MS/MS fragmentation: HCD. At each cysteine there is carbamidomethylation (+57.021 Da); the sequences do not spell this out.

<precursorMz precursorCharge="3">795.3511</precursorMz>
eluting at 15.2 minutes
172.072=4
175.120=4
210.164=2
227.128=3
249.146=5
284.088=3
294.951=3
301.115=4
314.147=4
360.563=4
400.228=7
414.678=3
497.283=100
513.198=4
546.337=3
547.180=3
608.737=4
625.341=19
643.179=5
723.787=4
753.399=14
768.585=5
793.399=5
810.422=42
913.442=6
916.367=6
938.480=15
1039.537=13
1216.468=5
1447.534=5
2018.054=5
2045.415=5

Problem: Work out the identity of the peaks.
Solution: 175.120 [y1], 400.228 [y3], 497.283 [y4], 249.146 [y4²⁺], 625.341 [y5], 753.399 [y6], 810.422 [y7], 938.480 [y8], 1039.537 [y9], 172.072 [b2], 301.115 [b3], 916.367 [b8], 1216.468 [b11], 608.737 [b11²⁺], 723.787 [b13²⁺], 793.399 [y7-NH3], 284.088 [b3-NH3], 314.147 [QGQ internal]

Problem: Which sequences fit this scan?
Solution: GNEEDKENQGDETQGQQPPQR
Reliability: 0.99
Other candidates: none in contention